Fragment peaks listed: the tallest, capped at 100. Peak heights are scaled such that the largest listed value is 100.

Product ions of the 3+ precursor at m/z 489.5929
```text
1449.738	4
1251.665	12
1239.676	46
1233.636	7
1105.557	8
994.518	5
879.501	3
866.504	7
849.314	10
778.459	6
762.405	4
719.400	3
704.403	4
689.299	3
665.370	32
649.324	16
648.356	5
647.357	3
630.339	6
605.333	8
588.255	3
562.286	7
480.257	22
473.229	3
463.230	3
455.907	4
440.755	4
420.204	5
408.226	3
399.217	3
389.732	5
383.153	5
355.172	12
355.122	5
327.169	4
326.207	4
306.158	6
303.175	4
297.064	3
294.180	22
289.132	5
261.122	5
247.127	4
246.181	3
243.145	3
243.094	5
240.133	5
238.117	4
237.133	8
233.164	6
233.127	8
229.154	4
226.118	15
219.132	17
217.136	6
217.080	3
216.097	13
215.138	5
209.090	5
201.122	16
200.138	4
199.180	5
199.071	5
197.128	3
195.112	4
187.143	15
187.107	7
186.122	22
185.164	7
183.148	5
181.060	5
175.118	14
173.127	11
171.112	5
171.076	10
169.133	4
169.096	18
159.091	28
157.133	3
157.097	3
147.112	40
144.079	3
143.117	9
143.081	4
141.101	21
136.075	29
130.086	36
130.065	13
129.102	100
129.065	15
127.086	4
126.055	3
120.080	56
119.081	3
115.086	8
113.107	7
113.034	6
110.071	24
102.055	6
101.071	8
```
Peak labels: 147.112 y1 +K, 294.180 y2 +F, 480.257 y3 +W, 665.370 y4 +K(+57.02), 778.459 y5 +I, 389.732 y5 2+, 879.501 y6 +T, 994.518 y7 +D, 562.286 y8 2+ +E, 1251.665 y9 +K, 455.907 y10 3+ +N, 216.097 b2 +TN, 473.229 b4 +KE, 588.255 b5 +D, 689.299 b6 +T, 129.102 y1-H2O, 130.086 y1-NH3, 463.230 y3-NH3, 647.357 y4-H2O, 648.356 y4-NH3, 1105.557 y8-H2O, 1233.636 y9-H2O, 199.071 b2-NH3, 327.169 b3-NH3, 102.055 E immonium, 120.080 F immonium, 159.091 W immonium
Best hit: TNKEDTIK(+57.02)WFK
Assignment confidence: 90%
Also possible: none found
Molecular formula: C67H103N17O20
Error: +0.2 ppm
Bond coverage: 10 of 10
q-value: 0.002

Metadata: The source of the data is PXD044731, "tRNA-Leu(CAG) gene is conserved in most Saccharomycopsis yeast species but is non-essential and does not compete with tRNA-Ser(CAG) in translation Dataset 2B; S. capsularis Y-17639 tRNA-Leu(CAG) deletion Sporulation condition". Taxon: Saccharomycopsis capsularis. Experimental condition: strain: NRRL Y-17639; genotype: tRNA-Leu(CAG) deletion; material: cells; treatment: sporulation condition; medium: YM agar; time: 24 days at 25 °C. Protein digestion was performed with trypsin. Instrument used: Q Exactive. The software merged each recognised isotope cluster into one peak at charge 1.